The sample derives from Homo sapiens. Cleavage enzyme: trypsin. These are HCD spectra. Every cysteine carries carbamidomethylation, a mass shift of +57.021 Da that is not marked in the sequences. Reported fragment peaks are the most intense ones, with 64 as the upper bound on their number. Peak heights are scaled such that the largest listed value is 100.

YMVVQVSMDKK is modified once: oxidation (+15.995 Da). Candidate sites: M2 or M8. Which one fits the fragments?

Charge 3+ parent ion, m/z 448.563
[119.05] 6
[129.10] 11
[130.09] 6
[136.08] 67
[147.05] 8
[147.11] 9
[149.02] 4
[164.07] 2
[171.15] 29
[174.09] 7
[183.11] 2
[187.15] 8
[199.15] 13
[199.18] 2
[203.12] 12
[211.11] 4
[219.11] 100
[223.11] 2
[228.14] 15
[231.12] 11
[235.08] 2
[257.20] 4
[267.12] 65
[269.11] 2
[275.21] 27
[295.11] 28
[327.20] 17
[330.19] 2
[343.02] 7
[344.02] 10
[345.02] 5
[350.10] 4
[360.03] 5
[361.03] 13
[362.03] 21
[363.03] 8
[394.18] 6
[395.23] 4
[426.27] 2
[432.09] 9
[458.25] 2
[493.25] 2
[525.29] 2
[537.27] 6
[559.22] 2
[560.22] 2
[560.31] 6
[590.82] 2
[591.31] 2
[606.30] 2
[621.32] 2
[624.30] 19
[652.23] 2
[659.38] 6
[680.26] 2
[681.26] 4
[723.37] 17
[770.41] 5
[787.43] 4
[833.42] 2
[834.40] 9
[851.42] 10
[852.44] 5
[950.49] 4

On the basis of b2 at 295.11, y5 at 624.30 and y6 at 723.37, the site that fits is M8, not M2. It is on M8, making the peptide YMVVQVSM[Oxidation]DKK.

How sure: 0.99
Matched peaks:
147.11	y1
275.21	y2
537.27	y4
624.30	y5
723.37	y6
851.42	y7
950.49	y8
525.29	y9^2
295.11	b2
394.18	b3
493.25	b4
129.10	y1-18
130.09	y1-17
257.20	y2-18
560.31	y5-64
606.30	y5-18
659.38	y6-64
787.43	y7-64
833.42	y7-18
834.40	y7-17
267.12	a2
171.15	internal VV-28
199.15	internal VV
203.12	internal MV-28
228.14	internal VQ
231.12	internal MV
235.08	internal SM[Oxidation]
327.20	internal VVQ
330.19	internal MVV
350.10	internal SM[Oxidation]D
426.27	internal VVQV
458.25	internal MVVQ
136.08	imm(Y)